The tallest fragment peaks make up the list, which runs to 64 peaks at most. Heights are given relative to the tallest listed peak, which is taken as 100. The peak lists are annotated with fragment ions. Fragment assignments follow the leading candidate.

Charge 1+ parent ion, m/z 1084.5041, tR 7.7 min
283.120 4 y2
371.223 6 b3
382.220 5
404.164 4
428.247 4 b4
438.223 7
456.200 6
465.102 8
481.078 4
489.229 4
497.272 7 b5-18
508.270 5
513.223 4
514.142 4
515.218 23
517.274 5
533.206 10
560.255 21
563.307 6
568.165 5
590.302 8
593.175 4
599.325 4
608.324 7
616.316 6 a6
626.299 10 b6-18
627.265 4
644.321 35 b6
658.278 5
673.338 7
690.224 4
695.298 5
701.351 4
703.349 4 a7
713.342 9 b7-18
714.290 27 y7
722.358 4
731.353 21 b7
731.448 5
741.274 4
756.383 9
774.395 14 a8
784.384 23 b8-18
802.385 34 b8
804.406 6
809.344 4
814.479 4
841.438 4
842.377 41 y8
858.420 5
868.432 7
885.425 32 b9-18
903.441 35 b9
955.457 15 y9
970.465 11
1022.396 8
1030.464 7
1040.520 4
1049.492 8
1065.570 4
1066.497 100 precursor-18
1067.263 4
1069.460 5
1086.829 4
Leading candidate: EIKGSESATY
How sure: 99%
Modifications: none | Formula: C46H73N11O19 | Explained intensity: 60% | Bonds covered: 8 of 9 | Source protein: La-related protein 1 (LARP1, Q6PKG0) | Position in protein: 287-296

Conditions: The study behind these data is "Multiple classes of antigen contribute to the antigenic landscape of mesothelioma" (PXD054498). Taxon: Homo sapiens. Sample details: material: pleural effusion cells; clinical group: epithelioid malignant pleural mesothelioma; extract: HLA class I peptides (W6/32 immunoprecipitation). Enzyme field: none; sample not digested. The instrument was Bruker Daltonics timsTOF series.